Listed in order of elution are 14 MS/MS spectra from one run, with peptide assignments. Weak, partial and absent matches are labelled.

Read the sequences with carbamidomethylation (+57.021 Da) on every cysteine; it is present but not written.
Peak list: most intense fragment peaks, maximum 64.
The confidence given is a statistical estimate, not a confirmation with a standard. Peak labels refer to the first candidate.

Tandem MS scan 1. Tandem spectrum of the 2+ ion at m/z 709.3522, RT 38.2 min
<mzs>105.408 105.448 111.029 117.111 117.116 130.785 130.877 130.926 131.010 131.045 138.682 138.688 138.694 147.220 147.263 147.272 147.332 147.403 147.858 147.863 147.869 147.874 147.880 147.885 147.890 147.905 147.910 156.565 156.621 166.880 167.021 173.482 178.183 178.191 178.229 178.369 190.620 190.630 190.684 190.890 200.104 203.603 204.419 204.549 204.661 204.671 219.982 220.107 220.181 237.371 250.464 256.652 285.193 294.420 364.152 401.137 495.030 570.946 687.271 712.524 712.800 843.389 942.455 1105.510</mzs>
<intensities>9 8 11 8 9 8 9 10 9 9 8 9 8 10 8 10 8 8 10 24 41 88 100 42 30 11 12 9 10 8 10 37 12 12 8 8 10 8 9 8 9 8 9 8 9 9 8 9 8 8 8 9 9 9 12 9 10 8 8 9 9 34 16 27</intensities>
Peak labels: 843.389 is y9, 942.455 is y10 +V, 1105.510 is y11 +Y, 200.104 is b3 +AAG
First choice: AAGIYVGSTSGYSGK
Probability correct: 90%

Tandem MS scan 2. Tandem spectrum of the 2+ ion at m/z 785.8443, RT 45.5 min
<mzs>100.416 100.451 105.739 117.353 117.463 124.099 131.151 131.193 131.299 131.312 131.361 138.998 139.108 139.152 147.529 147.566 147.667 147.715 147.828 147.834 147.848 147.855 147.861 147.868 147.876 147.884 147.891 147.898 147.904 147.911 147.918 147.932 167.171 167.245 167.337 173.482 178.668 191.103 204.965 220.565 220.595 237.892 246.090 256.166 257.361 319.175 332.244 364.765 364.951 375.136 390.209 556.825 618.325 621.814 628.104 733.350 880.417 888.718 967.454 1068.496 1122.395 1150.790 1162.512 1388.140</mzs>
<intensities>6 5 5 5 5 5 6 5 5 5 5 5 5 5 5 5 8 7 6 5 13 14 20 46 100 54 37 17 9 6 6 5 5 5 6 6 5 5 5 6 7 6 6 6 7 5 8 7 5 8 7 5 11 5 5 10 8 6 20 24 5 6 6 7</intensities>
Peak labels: 319.175 is y3 +SGR, 390.209 is y4 +A, 618.325 is y6 +DI, 733.350 is y7 +D, 880.417 is y8 +F, 967.454 is y9 +S, 1068.496 is y10 +T, 246.090 is b2 +MN, 375.136 is b3 +E
First choice: MNEQTSFDDIASGR
Probability correct: 90%

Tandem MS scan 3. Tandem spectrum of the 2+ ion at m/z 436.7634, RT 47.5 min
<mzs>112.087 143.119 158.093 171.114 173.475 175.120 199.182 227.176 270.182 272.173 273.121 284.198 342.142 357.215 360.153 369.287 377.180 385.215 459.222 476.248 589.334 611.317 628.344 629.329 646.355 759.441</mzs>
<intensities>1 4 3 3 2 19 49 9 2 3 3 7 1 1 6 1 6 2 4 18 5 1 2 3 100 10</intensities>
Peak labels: 175.120 is y1 +R, 377.180 is y3 +SD, 476.248 is y4 +V, 589.334 is y5 +I, 646.355 is y6 +G, 759.441 is y7 +I, 227.176 is b2 +LI, 284.198 is b3 +G, 158.093 is y1-NH3, 273.121 is y2-NH3, 360.153 is y3-NH3, 459.222 is y4-NH3, 628.344 is y6-H2O, 629.329 is y6-NH3, 199.182 is a2, 143.119 is int IG-CO, 171.114 is int IG, 270.182 is int GIV, 357.215 is int GIVS, 112.087 is imm(R-NH3)
First choice: LIGIVSDR
Probability correct: 99%

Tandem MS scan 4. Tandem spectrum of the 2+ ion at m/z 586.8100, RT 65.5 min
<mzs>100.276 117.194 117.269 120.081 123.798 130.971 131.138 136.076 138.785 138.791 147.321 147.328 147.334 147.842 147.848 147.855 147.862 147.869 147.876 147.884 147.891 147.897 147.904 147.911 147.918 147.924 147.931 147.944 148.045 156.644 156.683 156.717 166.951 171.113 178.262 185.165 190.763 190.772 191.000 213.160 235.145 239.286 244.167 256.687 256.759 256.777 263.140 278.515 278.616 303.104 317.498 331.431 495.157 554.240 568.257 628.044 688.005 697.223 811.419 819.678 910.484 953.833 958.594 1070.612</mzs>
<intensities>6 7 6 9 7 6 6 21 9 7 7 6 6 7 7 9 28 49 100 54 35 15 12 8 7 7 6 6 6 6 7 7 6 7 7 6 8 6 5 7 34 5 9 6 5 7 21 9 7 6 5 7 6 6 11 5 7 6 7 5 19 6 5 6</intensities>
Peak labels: 244.167 is y2 +PK, 811.419 is y7, 910.484 is y8 +V, 263.140 is b2 +VY, 235.145 is a2, 136.076 is imm(Y)
First choice: VYVGMHEIPK
Probability correct: 90%

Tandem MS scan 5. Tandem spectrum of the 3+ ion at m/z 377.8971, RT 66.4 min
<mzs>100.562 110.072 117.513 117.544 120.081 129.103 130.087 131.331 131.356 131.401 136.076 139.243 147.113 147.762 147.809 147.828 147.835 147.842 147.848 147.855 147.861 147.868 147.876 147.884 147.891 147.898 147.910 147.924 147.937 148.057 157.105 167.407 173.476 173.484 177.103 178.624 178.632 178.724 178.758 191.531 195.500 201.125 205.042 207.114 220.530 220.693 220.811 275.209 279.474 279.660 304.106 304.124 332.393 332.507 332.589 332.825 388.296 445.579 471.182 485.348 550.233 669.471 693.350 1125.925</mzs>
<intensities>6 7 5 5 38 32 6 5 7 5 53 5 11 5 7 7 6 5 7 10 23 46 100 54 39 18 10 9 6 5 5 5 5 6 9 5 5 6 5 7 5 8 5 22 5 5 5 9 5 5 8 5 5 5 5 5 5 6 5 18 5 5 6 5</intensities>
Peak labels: 147.113 is y1 +K, 275.209 is y2 +K, 388.296 is y3 +L, 485.348 is y4 +P, 669.471 is y6 +LA, 129.103 is y1-H2O, 130.087 is y1-NH3, 207.114 is a2, 136.076 is imm(Y)
First choice: AYEVLAPLKK
Probability correct: 99%

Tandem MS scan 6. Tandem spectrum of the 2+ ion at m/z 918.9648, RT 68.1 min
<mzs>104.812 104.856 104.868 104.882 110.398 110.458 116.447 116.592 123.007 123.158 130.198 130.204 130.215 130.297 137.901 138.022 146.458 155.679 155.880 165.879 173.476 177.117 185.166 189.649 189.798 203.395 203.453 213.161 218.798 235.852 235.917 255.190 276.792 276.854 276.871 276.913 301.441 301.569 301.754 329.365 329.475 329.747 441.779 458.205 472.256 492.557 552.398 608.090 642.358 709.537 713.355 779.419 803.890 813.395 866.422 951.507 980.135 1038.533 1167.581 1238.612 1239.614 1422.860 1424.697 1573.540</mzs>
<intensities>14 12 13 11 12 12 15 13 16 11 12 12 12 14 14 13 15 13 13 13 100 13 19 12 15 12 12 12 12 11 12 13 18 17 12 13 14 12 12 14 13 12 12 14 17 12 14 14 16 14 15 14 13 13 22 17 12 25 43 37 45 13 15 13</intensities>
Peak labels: 472.256 is y4, 642.358 is y6 +AV, 779.419 is y7 +H, 951.507 is y9 +TA, 1038.533 is y10 +S, 1167.581 is y11 +E, 1238.612 is y12 +A, 1424.697 is y13 +W, 213.161 is b2 +LV, 803.890 is y15-H2O++, 185.166 is a2, 458.205 is int EAWA, 1239.614 is y12 13C
First choice: LVEAWAESTAHAVEAPR
Probability correct: 99%

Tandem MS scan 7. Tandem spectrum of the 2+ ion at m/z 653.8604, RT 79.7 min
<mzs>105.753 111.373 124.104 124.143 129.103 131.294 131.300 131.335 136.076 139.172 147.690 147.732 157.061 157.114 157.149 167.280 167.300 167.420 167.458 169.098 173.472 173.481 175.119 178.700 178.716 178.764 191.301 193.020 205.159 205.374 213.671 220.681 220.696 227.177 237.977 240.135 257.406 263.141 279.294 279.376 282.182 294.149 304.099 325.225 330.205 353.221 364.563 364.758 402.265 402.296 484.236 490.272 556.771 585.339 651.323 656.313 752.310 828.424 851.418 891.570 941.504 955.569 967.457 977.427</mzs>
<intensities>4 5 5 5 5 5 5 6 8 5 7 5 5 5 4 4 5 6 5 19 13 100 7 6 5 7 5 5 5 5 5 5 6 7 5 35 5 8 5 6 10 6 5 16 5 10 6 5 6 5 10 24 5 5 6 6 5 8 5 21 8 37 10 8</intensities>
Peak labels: 175.119 is y1 +R, 656.313 is y6, 967.457 is y9 +PVD, 484.236 is y9++, 227.177 is b2 +IL
First choice: ILLPVDGSEHAR
Probability correct: 90%
Likely interfering peptide: APALPLALAPVM[+15.9949]K, 2+, precursor 654.39. Ions: 169.098 is b2, 240.135 is b3, 294.149 is y2, 353.221 is b4, 490.272 is y4, 955.569 is y9

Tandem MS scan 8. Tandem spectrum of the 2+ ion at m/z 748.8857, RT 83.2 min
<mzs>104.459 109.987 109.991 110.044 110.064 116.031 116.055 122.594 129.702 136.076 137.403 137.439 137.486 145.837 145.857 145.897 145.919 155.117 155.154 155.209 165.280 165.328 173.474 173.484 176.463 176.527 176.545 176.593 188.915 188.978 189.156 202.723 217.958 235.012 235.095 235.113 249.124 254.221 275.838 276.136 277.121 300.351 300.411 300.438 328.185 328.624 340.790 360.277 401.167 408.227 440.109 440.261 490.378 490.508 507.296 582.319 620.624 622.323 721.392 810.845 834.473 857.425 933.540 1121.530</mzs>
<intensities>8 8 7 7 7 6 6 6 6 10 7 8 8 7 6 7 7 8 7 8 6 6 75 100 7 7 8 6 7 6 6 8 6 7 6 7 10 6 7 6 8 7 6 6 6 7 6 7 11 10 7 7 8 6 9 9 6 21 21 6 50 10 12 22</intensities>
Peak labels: 408.227 is y3 +NFK, 507.296 is y4 +V, 622.323 is y5 +D, 721.392 is y6 +V, 834.473 is y7 +L, 933.540 is y8 +V, 401.167 is b4, 136.076 is imm(Y)
First choice: LGDDYVLVDVNFK
Probability correct: 99%

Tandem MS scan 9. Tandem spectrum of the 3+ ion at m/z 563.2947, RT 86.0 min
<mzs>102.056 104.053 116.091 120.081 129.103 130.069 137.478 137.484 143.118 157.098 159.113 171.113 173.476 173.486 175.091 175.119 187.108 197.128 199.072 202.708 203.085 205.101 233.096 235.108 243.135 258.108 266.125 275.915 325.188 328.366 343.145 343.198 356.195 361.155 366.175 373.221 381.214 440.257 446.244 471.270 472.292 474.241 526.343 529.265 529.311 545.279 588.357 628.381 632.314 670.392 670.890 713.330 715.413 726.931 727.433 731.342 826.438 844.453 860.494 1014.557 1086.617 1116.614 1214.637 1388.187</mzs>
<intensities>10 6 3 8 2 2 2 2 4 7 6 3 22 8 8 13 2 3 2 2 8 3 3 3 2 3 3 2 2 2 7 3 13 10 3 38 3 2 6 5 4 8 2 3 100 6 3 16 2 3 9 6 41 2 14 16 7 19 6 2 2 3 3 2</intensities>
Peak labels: 175.119 is y1 +R, 373.221 is y3 +PT, 472.292 is y4 +V, 529.311 is y5 +G, 628.381 is y6 +V, 715.413 is y7 +S, 844.453 is y8 +E, 1014.557 is y10 +GL, 1214.637 is y12 +AE, 203.085 is b2 +MA, 361.155 is b4 +SA, 474.241 is b5 +I, 545.279 is b6 +A, 731.342 is b8 +EG, 356.195 is y3-NH3, 826.438 is y8-H2O, 343.145 is b4-H2O, 713.330 is b8-H2O, 175.091 is a2, 446.244 is a5, 129.103 is int VG-CO, 143.118 is int GL-CO, 157.098 is int VG, 159.113 is int SV-CO, 171.113 is int GL, 187.108 is int SV, 197.128 is int VP, 243.135 is int LE, 258.108 is int AEG, 343.198 is int ASAI, 102.056 is imm(E), 104.053 is imm(M)
First choice: MASAIAEGLESVGVPTR
Probability correct: 99%

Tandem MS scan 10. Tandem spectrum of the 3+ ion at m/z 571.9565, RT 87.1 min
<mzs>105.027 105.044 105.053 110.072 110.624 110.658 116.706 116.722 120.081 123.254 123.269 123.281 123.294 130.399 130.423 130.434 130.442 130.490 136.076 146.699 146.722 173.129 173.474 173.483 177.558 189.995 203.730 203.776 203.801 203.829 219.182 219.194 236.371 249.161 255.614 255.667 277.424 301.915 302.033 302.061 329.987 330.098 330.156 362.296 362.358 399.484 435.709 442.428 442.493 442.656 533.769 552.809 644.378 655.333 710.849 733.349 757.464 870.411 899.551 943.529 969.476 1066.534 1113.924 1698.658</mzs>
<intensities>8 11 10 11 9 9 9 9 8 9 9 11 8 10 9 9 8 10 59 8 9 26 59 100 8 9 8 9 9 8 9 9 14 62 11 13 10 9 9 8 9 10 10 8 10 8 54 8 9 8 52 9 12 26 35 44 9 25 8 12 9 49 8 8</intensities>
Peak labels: 733.349 is y7, 870.411 is y8 +H, 435.709 is y8++, 969.476 is y9 +V, 1066.534 is y10 +P, 533.769 is y10++, 655.333 is y13++ +GSV, 330.156 is y6-NH3++, 710.849 is y14-NH3++, 249.161 is a2, 110.072 is imm(H), 136.076 is imm(Y)
First choice: YLQGSVPVHGGSDLER
Probability correct: 90%

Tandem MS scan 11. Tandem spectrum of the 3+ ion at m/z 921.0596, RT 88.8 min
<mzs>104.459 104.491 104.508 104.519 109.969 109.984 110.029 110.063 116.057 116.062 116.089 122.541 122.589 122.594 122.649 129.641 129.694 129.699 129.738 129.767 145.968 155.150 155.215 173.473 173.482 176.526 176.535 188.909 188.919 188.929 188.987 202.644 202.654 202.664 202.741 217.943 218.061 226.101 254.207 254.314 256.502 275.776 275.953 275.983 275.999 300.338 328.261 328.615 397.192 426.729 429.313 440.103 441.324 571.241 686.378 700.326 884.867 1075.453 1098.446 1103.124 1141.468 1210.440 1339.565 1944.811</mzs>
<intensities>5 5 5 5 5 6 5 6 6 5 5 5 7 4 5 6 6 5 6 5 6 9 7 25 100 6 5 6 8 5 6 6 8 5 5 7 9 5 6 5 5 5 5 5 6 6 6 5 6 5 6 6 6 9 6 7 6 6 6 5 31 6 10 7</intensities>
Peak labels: 1141.468 is y9, 571.241 is y9++, 1339.565 is y11 +PT
First choice: GMLDGACPGEVFTSPTPDQMYECAK
Probability correct: 60%
Also possible: something unlisted (40%)

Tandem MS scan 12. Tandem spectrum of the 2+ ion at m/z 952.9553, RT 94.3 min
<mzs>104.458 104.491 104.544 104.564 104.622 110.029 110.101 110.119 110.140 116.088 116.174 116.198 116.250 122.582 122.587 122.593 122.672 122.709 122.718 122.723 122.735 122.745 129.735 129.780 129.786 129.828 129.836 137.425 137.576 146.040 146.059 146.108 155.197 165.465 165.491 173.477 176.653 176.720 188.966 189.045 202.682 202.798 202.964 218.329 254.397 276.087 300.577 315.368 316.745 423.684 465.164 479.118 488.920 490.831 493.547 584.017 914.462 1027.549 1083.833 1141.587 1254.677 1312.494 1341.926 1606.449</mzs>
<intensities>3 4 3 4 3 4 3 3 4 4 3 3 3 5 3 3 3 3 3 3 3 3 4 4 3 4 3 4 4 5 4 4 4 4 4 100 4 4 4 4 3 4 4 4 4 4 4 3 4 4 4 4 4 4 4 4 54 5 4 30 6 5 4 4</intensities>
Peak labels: 914.462 is y8, 1027.549 is y9 +I, 1141.587 is y10 +N, 1254.677 is y11 +I, 465.164 is b4
First choice: YGDEWINIPEEELAAR
Probability correct: 90%

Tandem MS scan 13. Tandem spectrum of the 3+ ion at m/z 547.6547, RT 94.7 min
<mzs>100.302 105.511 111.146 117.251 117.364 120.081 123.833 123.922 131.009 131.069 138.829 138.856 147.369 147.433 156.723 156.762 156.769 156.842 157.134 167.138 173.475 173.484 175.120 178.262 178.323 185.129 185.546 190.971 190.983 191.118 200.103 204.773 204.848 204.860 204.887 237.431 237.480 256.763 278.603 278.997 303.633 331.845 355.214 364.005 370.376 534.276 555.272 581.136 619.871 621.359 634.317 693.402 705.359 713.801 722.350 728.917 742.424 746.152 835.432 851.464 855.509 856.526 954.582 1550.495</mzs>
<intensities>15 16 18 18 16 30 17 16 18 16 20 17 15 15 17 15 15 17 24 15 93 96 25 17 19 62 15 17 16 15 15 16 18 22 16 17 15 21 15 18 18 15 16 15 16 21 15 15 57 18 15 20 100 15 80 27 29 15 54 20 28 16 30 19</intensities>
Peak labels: 742.424 is y6, 855.509 is y7 +L, 954.582 is y8 +V, 619.871 is y12++, 693.402 is y13++ +F, 728.917 is y14++ +A, 185.129 is b2 +IA, 157.134 is a2, 120.081 is imm(F)
First choice: IAAFGGAVVLNRPLDK
Probability correct: 90%

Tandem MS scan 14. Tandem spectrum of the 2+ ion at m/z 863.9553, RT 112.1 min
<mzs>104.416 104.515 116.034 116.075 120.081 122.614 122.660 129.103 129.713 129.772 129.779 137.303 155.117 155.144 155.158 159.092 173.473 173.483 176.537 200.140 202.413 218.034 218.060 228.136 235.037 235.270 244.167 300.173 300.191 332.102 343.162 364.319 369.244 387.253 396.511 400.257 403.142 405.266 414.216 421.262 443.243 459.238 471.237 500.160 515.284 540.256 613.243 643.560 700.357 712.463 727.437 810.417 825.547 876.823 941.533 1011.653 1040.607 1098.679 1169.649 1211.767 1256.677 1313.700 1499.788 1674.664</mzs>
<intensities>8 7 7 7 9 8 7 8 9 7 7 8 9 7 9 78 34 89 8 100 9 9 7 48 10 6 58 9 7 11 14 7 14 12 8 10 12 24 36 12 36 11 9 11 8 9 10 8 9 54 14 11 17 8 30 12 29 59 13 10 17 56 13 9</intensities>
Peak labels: 244.167 is y2 +PK, 400.257 is y4 +GV, 515.284 is y5 +D, 727.437 is y7 +LV, 941.533 is y9 +DV, 1040.607 is y10 +V, 1169.649 is y11 +E, 1256.677 is y12 +S, 1313.700 is y13 +G, 1499.788 is y14 +W, 228.136 is b2 +NL, 414.216 is b3 +W, 471.237 is b4 +G, 129.103 is y1-H2O, 540.256 is b5-H2O, 200.140 is a2, 443.243 is a4, 300.173 is int LW, 159.092 is imm(W)
First choice: NLWGSEVDVLVDGVPK
Probability correct: 99%

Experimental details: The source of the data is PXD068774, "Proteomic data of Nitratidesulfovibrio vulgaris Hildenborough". The material is from Nitratidesulfovibrio vulgaris str. Hildenborough. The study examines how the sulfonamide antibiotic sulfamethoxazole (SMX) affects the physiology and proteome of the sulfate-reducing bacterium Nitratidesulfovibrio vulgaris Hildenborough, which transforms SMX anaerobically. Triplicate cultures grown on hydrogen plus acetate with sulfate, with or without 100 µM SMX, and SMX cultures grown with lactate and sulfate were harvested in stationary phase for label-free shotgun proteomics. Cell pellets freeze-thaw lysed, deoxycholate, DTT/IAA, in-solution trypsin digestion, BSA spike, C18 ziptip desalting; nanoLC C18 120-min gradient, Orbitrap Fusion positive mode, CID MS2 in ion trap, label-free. Sample conditions: strain: Hildenborough DSM 644; material: whole cell pellet; treatment: no sulfamethoxazole; dose: 0 µM; medium: hydrogen, acetate, sulfate; time: day 31, late stationary phase; extract: tryptic digest of crude extract. The protease used was trypsin. Mass spectrometer Orbitrap Fusion, fragmentation HCD.